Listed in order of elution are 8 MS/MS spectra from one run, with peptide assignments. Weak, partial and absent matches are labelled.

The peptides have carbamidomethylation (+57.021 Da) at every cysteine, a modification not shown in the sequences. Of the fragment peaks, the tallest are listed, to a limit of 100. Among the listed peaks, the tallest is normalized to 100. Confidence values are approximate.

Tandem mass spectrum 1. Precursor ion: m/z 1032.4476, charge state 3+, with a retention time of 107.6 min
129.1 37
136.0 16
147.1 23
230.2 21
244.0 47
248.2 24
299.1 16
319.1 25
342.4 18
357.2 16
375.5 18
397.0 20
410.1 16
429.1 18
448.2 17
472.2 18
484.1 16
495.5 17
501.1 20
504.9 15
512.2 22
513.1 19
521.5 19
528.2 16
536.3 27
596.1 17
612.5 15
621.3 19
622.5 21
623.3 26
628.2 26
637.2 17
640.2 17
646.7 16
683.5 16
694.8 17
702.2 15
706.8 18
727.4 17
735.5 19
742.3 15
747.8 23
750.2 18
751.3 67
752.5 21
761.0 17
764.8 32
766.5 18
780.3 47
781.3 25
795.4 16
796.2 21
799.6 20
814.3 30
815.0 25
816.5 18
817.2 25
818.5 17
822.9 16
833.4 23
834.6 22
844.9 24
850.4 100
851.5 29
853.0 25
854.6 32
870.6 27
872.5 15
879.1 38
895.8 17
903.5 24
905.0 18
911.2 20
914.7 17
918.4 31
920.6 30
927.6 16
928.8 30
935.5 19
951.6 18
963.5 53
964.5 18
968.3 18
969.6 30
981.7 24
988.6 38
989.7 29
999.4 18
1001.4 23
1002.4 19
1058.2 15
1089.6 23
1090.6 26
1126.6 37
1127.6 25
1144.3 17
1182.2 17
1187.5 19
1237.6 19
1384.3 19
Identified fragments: 129.1 y1-H2O, 136.0 immonium Y, 147.1 y1, 248.2 y2, 299.1 b3, 319.1 y3, 448.2 y4, 622.5 y6, 742.3 b13^2, 751.3 y7, 833.4 y8-NH3, 850.4 y8, 851.5 y8+i, 872.5 b16-H3PO4^2, 918.4 b9-NH3, 935.5 b9, 963.5 y9, 964.5 y9+i, 988.6 b10-H2O, 989.7 b10-H2O+i, 1089.6 b11-H3PO4, 1126.6 y10, 1127.6 y10+i, 1187.5 b11, 1237.6 b21^2 or y11-NH3
Ranking:
- KVAASETFTAT[+79.9663]S[+79.9663]EDDQQYIVESSEATK (long shot)
- KVAAS[+79.9663]ETFTATS[+79.9663]EDDQQYIVESSEATK (long shot)
- KVAASETFT[+79.9663]ATS[+79.9663]EDDQQYIVESSEATK (long shot)
- KVAASET[+79.9663]FTATS[+79.9663]EDDQQYIVESSEATK (long shot)
The doubt is over which residue is modified.

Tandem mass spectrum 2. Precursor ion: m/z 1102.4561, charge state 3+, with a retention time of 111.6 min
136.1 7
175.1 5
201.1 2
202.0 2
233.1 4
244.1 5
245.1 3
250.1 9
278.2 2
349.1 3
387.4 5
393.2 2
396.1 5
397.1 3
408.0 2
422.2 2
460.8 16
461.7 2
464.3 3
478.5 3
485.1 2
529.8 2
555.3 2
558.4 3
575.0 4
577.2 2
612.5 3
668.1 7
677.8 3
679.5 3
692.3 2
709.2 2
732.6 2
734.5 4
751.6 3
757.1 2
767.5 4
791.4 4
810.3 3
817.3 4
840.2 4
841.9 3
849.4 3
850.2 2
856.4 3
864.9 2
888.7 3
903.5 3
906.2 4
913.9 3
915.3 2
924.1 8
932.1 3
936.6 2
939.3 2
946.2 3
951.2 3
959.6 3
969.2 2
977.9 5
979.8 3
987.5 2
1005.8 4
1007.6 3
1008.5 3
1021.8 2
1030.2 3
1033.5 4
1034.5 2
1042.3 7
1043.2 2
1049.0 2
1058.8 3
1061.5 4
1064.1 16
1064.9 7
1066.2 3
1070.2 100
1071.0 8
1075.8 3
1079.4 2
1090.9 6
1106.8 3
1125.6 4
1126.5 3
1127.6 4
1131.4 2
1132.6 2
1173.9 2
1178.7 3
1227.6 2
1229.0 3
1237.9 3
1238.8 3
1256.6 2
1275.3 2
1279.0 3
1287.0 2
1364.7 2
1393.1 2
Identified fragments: 136.1 immonium Y, 175.1 y1, 250.1 a2, 278.2 b2, 349.1 b3, 393.2 y3, 460.8 y7^2, 734.5 b7, 791.4 y6, 1070.2 prec-H3PO4^3, 1125.6 b10, 1126.5 b10+i
Ranking:
- NYAGGRDEFDEEEYS[+79.9663]EGELDEIRESMR (very likely)
- NYAGGRDEFDEEEY[+79.9663]SEGELDEIRESMR (long shot)
The doubt is over which residue is modified.

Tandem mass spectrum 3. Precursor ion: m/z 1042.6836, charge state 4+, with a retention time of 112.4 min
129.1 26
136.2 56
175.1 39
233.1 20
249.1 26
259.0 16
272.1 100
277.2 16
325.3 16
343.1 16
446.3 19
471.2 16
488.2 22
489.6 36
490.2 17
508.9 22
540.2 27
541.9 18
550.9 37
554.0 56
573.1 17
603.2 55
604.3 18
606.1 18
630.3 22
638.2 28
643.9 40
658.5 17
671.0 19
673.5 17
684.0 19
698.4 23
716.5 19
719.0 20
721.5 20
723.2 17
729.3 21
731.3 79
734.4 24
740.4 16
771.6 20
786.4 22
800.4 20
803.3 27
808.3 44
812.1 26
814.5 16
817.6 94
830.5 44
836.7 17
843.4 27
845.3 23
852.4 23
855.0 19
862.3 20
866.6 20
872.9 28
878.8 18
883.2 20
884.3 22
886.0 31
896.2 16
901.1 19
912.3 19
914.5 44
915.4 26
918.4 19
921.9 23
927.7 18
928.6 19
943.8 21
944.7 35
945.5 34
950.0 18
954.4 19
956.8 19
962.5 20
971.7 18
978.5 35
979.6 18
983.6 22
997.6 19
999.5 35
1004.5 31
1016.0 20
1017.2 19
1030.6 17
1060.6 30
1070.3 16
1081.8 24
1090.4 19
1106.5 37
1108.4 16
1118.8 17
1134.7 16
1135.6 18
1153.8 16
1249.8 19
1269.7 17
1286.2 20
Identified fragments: 136.2 immonium Y, 175.1 y1, 249.1 a2, 272.1 y2, 277.2 b2, 488.2 y4, 603.2 y5, 604.3 y5+i, 658.5 b6, 673.5 b12^2, 731.3 y6, 786.4 b7, 808.3 y13-H3PO4^2, 830.5 y7, 901.1 b16^2, 1060.6 y9
Ranking:
- IYGKPVQEEDADIDNLPSDEEPY[+79.9663]T[+79.9663]NDDDVQDSEPR (long shot)
- IYGKPVQEEDADIDNLPS[+79.9663]DEEPY[+79.9663]TNDDDVQDSEPR (long shot)
- IYGKPVQEEDADIDNLPS[+79.9663]DEEPYT[+79.9663]NDDDVQDSEPR (long shot)
The doubt is over which residue is modified.

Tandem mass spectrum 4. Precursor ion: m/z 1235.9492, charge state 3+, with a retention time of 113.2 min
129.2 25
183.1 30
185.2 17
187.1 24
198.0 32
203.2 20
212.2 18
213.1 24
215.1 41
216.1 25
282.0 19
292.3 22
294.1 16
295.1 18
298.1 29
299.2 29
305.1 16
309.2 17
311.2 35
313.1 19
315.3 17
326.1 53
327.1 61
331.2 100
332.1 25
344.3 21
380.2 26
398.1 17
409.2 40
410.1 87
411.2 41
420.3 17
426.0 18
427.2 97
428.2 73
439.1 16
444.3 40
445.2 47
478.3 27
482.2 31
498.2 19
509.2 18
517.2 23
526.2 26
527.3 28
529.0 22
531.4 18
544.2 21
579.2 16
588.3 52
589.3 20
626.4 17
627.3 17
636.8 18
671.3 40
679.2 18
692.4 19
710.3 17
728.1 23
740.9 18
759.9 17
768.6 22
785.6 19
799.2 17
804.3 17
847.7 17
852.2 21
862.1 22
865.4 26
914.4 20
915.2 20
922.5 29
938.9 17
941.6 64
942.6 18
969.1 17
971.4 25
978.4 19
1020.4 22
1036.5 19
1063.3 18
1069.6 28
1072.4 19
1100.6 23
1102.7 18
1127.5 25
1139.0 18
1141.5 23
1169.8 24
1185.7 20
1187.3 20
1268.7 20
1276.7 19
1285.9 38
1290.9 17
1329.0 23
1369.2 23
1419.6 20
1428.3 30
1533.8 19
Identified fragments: 198.0 b2-H2O, 313.1 y3-H2O, 326.1 b3-H2O, 327.1 b3-NH3, 331.2 y3, 344.3 b3, 427.2 b4-H2O or y4-NH3, 444.3 y4, 445.2 b4, 482.2 y9^2, 526.2 b5-H2O, 527.3 b5-NH3, 531.4 y5, 544.2 b5, 588.3 y6, 589.3 y6+i, 671.3 y7-H3PO4, 865.4 y9-H3PO4, 922.5 y10-H3PO4, 971.4 y19^2, 1020.4 y10, 1036.5 y11-H3PO4, 1063.3 y21^2, 1268.7 y25^2
Ranking:
- QSQTVPLTTTLTGRPPSTFSGPETSNGPPT[+79.9663]GSLPSK (very likely)

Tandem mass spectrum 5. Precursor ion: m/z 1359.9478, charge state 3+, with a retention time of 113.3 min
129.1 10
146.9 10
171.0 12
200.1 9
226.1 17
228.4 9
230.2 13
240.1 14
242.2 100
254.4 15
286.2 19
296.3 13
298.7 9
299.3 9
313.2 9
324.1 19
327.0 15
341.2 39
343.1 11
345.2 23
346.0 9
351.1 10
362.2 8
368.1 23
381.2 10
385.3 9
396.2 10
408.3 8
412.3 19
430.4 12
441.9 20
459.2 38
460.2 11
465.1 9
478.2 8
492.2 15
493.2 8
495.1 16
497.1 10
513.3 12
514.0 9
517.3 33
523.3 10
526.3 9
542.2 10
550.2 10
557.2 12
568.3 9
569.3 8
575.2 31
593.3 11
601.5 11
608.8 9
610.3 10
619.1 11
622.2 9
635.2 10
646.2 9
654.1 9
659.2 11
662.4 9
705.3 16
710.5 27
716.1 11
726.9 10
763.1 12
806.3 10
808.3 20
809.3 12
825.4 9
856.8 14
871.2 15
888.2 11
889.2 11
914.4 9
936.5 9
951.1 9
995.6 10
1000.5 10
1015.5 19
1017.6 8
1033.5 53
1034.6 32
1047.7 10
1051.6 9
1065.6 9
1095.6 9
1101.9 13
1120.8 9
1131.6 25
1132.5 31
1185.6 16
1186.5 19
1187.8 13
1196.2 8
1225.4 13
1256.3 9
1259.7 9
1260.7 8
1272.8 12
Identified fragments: 129.1 y1-H2O, 242.2 b2, 313.2 a3, 341.2 b3, 345.2 y3-NH3, 362.2 y3, 412.3 b4, 459.2 y4, 460.2 y4+i, 513.3 b5, 517.3 y10-H3PO4^2, 936.5 y9-H3PO4, 1033.5 y10-H3PO4, 1034.6 y9, 1131.6 y10, 1259.7 y12-H3PO4
Ranking:
- IQVATTTYEDNVTPQTDDNFVSNS[+79.9663]PEPPEPAT[+79.9663]PSKK (toss-up)
- IQVATTTYEDNVTPQTDDNFVS[+79.9663]NSPEPPEPAT[+79.9663]PSKK (long shot)
- IQVATTTYEDNVT[+79.9663]PQTDDNFVSNSPEPPEPAT[+79.9663]PSKK (long shot)
- IQVATTTY[+79.9663]EDNVTPQTDDNFVSNSPEPPEPAT[+79.9663]PSKK (long shot)
The doubt is over which residue is modified.

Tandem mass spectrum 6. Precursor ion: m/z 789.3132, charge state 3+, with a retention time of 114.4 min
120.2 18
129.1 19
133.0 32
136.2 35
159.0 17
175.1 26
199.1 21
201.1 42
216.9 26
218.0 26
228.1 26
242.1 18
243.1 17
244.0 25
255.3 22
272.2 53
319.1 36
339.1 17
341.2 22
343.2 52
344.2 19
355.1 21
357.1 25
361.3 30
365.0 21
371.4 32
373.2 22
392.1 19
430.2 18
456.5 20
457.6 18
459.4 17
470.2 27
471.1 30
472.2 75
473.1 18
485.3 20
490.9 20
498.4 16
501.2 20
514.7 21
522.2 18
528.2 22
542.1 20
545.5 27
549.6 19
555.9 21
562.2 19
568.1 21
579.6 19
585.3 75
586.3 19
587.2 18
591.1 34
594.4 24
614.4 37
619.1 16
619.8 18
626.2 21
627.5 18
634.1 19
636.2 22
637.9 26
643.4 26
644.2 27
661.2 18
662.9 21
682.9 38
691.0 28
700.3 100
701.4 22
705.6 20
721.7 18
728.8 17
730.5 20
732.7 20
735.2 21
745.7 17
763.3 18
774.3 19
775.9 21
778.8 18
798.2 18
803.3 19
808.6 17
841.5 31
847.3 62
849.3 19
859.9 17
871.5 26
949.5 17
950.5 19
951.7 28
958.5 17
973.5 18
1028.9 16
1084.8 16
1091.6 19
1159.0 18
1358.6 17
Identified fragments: 120.2 immonium F, 159.0 b2, 175.1 y1, 272.2 y2, 319.1 b3, 343.2 y3, 472.2 y4, 473.1 y4+i, 501.2 b5-H3PO4, 585.3 y5, 586.3 y5+i, 700.3 y6, 701.4 y6+i, 847.3 y7, 1091.6 y9
Ranking:
- TGCIS[+79.9663]EEDTSDDEFDIEAPR (toss-up)
- TGCISEEDTS[+79.9663]DDEFDIEAPR (long shot)
- TGCISEEDT[+79.9663]SDDEFDIEAPR (long shot)
The doubt is over which residue is modified.

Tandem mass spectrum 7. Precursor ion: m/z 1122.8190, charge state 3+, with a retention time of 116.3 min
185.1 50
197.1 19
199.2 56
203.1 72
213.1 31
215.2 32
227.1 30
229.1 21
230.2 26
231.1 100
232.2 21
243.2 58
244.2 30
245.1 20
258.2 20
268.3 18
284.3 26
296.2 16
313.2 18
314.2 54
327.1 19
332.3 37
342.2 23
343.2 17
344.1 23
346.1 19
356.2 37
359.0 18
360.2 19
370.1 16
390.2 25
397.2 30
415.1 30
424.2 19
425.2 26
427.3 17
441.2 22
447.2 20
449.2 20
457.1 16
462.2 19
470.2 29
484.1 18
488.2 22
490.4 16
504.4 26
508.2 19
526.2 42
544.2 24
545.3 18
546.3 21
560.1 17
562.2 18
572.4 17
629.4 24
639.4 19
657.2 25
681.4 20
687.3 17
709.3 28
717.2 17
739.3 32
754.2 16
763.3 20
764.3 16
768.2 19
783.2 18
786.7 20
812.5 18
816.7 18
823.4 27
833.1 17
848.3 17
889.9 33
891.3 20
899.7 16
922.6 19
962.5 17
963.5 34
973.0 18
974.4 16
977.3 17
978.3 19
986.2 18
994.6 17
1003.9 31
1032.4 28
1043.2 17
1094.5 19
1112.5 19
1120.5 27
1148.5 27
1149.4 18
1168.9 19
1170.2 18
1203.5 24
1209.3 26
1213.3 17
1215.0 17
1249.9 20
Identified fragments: 203.1 a2, 213.1 b2-H2O, 231.1 b2, 258.2 y2-H2O, 314.2 b3-H2O, 332.3 b3, 390.2 y3, 504.4 y4, 562.2 b5, 848.3 y7, 963.5 y8, 1112.5 y19^2, 1148.5 y10, 1149.4 y10+i
Ranking:
- TETTEIIEIINDEENDDEDGKDNDDNNEK (very likely)

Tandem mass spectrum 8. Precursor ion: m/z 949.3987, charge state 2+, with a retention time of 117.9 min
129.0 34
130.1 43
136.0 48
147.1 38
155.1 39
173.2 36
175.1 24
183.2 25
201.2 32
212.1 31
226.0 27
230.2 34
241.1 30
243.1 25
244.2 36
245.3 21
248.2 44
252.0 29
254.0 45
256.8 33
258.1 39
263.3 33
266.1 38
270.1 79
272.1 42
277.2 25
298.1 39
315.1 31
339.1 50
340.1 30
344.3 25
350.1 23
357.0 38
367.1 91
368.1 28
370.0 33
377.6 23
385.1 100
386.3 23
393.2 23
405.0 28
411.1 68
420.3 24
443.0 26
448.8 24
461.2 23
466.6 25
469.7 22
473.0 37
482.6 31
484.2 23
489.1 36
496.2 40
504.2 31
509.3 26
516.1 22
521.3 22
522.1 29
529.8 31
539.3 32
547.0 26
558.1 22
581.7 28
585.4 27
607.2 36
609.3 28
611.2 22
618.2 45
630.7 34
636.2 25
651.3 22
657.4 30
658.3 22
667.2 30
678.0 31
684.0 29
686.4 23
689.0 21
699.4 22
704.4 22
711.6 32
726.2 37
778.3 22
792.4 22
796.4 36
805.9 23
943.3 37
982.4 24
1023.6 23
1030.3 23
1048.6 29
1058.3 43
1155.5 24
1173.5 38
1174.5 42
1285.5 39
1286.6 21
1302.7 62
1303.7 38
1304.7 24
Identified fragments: 136.0 immonium Y, 147.1 y1, 173.2 a2, 201.2 b2, 248.2 y2, 270.1 b3-H3PO4, 350.1 b3-H2O, 368.1 b3, 385.1 b4-H3PO4, 393.2 y3-H2O, 411.1 y3, 529.8 y8^2, 539.3 y4, 778.3 y6-H2O, 796.4 y6, 943.3 y7, 1173.5 y9, 1302.7 y10, 1303.7 y10+i
Ranking:
- ISS[+79.9663]DIEDDFEQQYTK (likely)
- IS[+79.9663]SDIEDDFEQQYTK (long shot)
The doubt is over which residue is modified.

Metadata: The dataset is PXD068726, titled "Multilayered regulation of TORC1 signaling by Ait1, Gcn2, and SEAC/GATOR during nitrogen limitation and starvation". The sample material stems from Saccharomyces cerevisiae. Proteins reduced/alkylated (TCEP, iodoacetamide), digested with LysC then trypsin, C18 desalted, phosphopeptides enriched with Ti(IV)-IMAC (flow-through kept for total protein); label-free LC-MS/MS on Orbitrap Fusion Lumos. The peptides come from proteins digested with trypsin. The instrument used was Orbitrap Fusion Lumos. Expect fragment mass errors of up to 0.5 m/z.